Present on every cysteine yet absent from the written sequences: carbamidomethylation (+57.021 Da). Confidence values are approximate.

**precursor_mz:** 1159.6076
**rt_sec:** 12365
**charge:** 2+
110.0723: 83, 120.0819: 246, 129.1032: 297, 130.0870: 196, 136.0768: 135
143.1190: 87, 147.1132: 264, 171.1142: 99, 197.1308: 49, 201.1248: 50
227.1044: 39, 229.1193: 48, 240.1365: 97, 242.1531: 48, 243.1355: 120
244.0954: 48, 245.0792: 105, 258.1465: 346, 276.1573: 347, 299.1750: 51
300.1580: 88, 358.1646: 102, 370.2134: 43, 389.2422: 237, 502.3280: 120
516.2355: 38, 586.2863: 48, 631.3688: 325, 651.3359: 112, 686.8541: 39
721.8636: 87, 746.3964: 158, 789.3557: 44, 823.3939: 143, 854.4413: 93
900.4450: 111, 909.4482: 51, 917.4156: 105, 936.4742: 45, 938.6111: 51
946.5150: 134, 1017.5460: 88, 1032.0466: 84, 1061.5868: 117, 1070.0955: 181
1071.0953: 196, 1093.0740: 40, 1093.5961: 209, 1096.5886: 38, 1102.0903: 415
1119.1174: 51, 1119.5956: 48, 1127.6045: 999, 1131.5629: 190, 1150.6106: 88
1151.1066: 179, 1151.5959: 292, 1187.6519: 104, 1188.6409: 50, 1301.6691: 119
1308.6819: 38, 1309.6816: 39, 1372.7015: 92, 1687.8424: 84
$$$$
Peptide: DQREM(+15.99)LQTLGLASIDELIEK (almost certain)
Modified residues: oxidation on M5
Molecular formula: C98H168N26O36S
Monoisotopic mass: 2317.1835 Da
Bond coverage: 13 of 19
Protein: Glycine dehydrogenase (decarboxylating), mitochondrial (GLDC, P23378)
Residues: 74-93
Protein's organism: Homo sapiens
Observed mass: 2317.201 Da
Residues whose order the peaks leave open: R3-L6, T8-L9, G10-L11, S13-I14
Annotated peaks: 129.1032 y1-H2O, 130.0870 y1-NH3, 143.1190 LG-CO internal, 147.1132 y1, 171.1142 LG internal, 201.1248 SI internal, 229.1193 ID internal, 242.1531 LQ internal, 243.1355 EL internal, 244.0954 b2, 245.0792 DE internal, 258.1465 y2-H2O, 276.1573 y2, 358.1646 IDE internal, 389.2422 y3, 502.3280 y4, 586.2863 b10-NH3²⁺, 631.3688 y5, 651.3359 b11²⁺, 686.8541 b12²⁺, 721.8636 b13-NH3²⁺, 746.3964 y6, 789.3557 b6, 900.4450 b16-NH3²⁺, 917.4156 b7, 946.5150 y8, 1017.5460 y9, 1070.0955 y19-CH4SO²⁺, 1093.0740 y19-H2O²⁺, 1093.5961 y19-NH3²⁺, 1102.0903 y19²⁺, 1127.6045 precursor-CH4SO²⁺, 1131.5629 b9, 1150.6106 precursor-H2O²⁺, 1151.1066 precursor-NH3²⁺, 1187.6519 y11, 1301.6691 b11, 1372.7015 b12, 1687.8424 b15

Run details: Biological source: Homo sapiens. Sample conditions: method: Q Exactive, LC-MS/MS. The enzyme used for digestion was trypsin. The data were collected using HCD fragmentation.